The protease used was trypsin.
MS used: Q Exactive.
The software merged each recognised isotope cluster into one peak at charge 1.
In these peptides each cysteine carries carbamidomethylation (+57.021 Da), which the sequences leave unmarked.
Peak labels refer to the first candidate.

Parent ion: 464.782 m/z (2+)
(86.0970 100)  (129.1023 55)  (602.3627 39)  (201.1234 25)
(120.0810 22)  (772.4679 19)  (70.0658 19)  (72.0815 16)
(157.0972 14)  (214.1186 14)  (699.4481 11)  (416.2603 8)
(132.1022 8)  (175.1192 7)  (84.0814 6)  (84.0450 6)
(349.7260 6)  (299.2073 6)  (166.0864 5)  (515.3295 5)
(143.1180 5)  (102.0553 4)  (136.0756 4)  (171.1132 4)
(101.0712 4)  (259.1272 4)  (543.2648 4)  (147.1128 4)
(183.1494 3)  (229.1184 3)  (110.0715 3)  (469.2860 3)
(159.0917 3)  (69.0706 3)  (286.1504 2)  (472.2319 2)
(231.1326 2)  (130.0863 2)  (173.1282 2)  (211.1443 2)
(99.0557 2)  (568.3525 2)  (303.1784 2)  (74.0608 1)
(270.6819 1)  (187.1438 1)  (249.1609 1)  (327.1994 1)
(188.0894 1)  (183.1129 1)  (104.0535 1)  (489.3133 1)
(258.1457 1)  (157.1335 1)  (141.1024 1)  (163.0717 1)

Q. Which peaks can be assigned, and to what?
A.
ion	m/z
imm. V	72.0815
imm. Q-17	84.0450
imm. L/I	86.0970
imm. Q	101.0712
a1	129.1023
internal-GI-28	143.1180
b1	157.0972
internal-GI	171.1132
internal-IS-28	173.1282
y1	175.1192
internal-IS-18	183.1129
internal-IS	201.1234
b2	214.1186
internal-GIS	258.1457
y2-17	286.1504
a3	299.2073
y2	303.1784
b3	327.1994
y3	416.2603
y4	515.3295
y5	602.3627
y7	772.4679

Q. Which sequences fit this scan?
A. (carb)-IGISVIQR
Estimated probability: 0.90

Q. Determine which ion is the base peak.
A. The signal at m/z 86.0970 corresponds to imm. L/I, namely the immonium ion of leucine or isoleucine.